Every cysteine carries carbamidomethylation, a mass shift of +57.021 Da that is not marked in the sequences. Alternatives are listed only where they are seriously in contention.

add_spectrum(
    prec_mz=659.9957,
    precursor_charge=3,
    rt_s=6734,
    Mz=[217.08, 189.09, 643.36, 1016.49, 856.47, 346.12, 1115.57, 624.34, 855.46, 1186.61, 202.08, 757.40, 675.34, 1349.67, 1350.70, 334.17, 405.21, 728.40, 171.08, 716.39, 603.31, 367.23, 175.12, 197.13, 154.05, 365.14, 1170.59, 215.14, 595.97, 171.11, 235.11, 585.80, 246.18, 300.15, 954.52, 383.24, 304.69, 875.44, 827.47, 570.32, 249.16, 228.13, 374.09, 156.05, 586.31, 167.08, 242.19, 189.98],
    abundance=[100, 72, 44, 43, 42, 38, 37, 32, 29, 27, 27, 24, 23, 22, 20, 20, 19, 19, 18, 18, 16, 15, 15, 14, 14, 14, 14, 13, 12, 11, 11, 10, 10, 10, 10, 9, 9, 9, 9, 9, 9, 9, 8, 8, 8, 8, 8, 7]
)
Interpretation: SEELGIYAVCVNPYHVK
How sure: 0.99
Also possible: none found
Formula: C89H136N22O27S | Calculated mass: 1976.9666 Da | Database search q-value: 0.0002 | Protein: Deoxyribose-phosphate aldolase (deoC, O66540) | Taxon: Aquifex aeolicus | Measured neutral mass: 1976.965 Da | Residues whose order the peaks leave open: S1-E2, L4-I6, P13-Y14, V16-K17
Peak assignments: {"171.11": "internal-LG", "189.09": "a2+", "217.08": "b2+", "235.11": "internal-YA", "246.18": "y2+", "300.15": "internal-ELG", "334.17": "internal-GIY", "346.12": "b3+", "383.24": "y3+", "405.21": "internal-GIYA", "643.36": "y5+", "675.34": "y11++", "757.40": "y6+", "856.47": "y7+", "1016.49": "y8+", "1115.57": "y9+", "1186.61": "y10+", "1349.67": "y11+"}

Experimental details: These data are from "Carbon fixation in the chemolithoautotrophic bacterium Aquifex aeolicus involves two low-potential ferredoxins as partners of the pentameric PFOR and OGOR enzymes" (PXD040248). The sample originates from Aquifex aeolicus. Recorded for this sample: strain: VF5; material: cells; medium: SME mineral medium with H2/CO2 and thiosulfate; time: late exponential phase; extract: soluble fraction. Digest: trypsin. Spectra from Q Exactive, fragmentation method HCD.